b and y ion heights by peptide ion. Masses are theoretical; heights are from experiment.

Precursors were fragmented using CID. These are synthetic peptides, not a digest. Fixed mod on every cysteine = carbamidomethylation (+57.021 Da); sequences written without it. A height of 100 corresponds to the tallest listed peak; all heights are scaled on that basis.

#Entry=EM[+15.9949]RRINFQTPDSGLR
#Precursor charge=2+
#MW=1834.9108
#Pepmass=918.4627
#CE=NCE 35
mass, Relative intensity [%], label
432.257, 100, y4
433.186, 11, b3
702.372, 16, b5
780.424, 11, y13++
831.407, 32, b14++
853.941, 47, y14++
1404.669, 58, b11

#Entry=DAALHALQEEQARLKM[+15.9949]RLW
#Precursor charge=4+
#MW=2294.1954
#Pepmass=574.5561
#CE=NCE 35
mass, Relative intensity [%], label
187.071, 3, b2
258.108, 3, b3
410.719, 2, b8++
449.584, 2, y10+++
475.241, 2, b9++
492.598, 2, y11+++
508.251, 2, b5
535.284, 2, y12+++
539.762, 1, b10++
558.969, 22, b15+++
596.658, 1, y14+++
609.350, 7, y9++
621.318, 4, y4
642.344, 38, y15+++
673.872, 12, y10++
680.039, 30, y16+++
692.373, 6, b7
697.709, 7, b18+++
703.718, 100, y17+++
727.397, 2, y18+++
738.393, 20, y11++
802.422, 7, y12++
820.431, 2, b8
858.964, 3, y13++
894.483, 5, y14++
949.474, 1, b9

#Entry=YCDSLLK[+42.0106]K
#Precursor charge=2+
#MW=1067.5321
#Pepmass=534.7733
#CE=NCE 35
mass, Relative intensity [%], label
317.218, 12, y2
324.101, 34, b2
430.302, 17, y3
439.128, 12, b3
453.242, 14, y7++
526.160, 14, b4
543.386, 7, y4
630.419, 23, y5
639.244, 4, b5
745.445, 100, y6
752.328, 5, b6
905.476, 17, y7
922.434, 11, b7

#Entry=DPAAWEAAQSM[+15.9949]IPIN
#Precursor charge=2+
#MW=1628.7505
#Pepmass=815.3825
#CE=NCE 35
mass, Relative intensity [%], label
284.124, 7, b3
343.198, 52, y3
355.161, 12, b4
456.282, 5, y4
541.241, 5, b5
670.283, 10, b6
690.349, 12, y6
741.320, 17, b7
889.445, 5, y8
940.416, 13, b9
960.482, 62, y9
1027.448, 3, b10
1089.525, 3, y10
1174.483, 8, b11
1287.567, 100, b12

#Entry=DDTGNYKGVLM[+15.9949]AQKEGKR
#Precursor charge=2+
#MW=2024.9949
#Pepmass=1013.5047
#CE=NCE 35
mass, Relative intensity [%], label
360.235, 7, y3
489.278, 5, y4
503.173, 2, b5
617.373, 6, y5
666.237, 8, b6
680.890, 3, y12++
745.432, 5, y6
762.422, 5, y13++
794.332, 2, b7
816.469, 14, y7
819.443, 2, y14++
833.891, 2, b15++
847.954, 2, y15++
851.353, 3, b8
898.478, 100, y16++
926.449, 2, b17++
950.421, 8, b9
955.991, 61, y17++
963.504, 11, y8
1063.505, 3, b10
1076.588, 10, y9
1175.656, 3, y10
1232.678, 25, y11
1360.773, 5, y12
1409.637, 1, b13
1537.732, 1, b14
1666.774, 2, b15
1851.891, 5, b17

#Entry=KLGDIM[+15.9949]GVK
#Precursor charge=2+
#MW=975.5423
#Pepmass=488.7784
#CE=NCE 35
mass, Relative intensity [%], label
147.113, 2, y1
225.623, 7, y4++
242.186, 7, b2
303.203, 5, y3
414.235, 21, b4
415.726, 5, b8++
424.731, 5, y8++
450.238, 5, y4
563.322, 35, y5
674.354, 5, b6
678.349, 5, y6
731.376, 5, b7
735.371, 95, y7
830.444, 21, b8
848.455, 100, y8

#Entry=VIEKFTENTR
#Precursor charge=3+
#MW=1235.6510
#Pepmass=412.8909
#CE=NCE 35
mass, Relative intensity [%], label
213.160, 13, b2
390.210, 4, y3
448.235, 5, y7++
512.757, 100, y8++
519.252, 2, y4
569.299, 20, y9++
767.368, 2, y6

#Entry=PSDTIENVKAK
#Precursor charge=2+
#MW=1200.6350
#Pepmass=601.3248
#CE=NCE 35
mass, Relative intensity [%], label
185.092, 5, b2
218.150, 13, y2
300.119, 34, b3
344.703, 1, y6++
346.245, 14, y3
401.167, 21, b4
445.313, 10, y4
451.769, 11, y8++
492.753, 1, b9++
509.282, 22, y9++
514.251, 16, b5
528.272, 13, b10++
552.798, 52, y10++
559.356, 34, y5
643.293, 11, b6
688.399, 100, y6
757.336, 7, b7
801.483, 48, y7
856.405, 22, b8
902.531, 44, y8
984.500, 15, b9
1017.557, 44, y9
1055.537, 21, b10
1104.589, 30, y10